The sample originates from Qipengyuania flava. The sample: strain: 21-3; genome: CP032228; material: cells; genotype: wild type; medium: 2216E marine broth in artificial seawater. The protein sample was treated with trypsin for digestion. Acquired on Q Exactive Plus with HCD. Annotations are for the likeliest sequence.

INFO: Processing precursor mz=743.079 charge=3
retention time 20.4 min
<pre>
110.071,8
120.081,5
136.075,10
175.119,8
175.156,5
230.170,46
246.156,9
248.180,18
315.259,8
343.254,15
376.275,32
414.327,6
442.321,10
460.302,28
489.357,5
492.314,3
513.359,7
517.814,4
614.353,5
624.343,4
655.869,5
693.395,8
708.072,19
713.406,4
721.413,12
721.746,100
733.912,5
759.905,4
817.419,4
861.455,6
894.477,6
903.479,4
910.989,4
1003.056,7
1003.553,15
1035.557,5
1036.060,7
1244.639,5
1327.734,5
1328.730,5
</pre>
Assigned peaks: 376.275 y1, 246.156 y2++, 460.302 y4++, 517.814 y5++, 655.869 y7++, 343.254 b1, 442.321 b2, 513.359 b3, 1244.639 b9-CH4SO, 315.259 a1, 414.327 a2, 721.746 p-CH4SO+++, 120.081 immonium F, 230.170 intact tag
Candidate sequences:
* (+229.16)-LVAM(+15.99)QEFEDAK(+229.16)DK(+229.16) (0.99)
Formula: C90[13C]12H166N19[15N]3O30S; Matched intensity: 60%; Source protein: ATP-dependent zinc metalloprotease FtsH (ftsH, A0A3T1CFV6); Residues: 398-410